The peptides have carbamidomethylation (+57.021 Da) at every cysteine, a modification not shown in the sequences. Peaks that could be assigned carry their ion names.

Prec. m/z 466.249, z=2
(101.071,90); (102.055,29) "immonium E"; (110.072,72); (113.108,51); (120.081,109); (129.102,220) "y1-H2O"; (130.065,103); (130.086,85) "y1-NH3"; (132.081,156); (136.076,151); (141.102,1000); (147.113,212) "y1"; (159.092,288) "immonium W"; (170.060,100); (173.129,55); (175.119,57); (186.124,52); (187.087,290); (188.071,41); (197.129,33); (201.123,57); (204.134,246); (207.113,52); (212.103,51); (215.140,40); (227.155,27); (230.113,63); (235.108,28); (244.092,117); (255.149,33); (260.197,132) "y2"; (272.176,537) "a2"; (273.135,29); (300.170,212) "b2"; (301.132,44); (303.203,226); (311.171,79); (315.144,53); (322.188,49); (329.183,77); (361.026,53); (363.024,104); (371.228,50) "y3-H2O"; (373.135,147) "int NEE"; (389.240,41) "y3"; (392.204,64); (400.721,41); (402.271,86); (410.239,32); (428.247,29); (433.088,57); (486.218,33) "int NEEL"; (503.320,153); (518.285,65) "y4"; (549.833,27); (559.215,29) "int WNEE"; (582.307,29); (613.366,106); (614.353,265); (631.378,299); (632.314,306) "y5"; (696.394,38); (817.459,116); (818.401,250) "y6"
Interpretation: LWNEELK - 0.99
Intensity explained: 34% | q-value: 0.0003 | Species: Homo sapiens | Residues the ladder does not order: none
Likely interfering peptide: LWQTVVGK/2 at m/z 465.77, with y2 = 204.134 | y3 = 303.203 | y4 = 402.271 | y5 = 503.320 | y6 = 631.378 | y7 = 817.459

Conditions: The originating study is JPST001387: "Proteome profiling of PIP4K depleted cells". The sample is from Homo sapiens. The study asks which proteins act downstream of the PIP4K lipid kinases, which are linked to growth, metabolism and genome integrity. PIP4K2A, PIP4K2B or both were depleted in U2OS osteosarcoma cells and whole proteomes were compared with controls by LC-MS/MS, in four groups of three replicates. Experimental condition: strain: U2OS; material: cells. Enzyme used for proteolysis: trypsin. The data come from Q Exactive.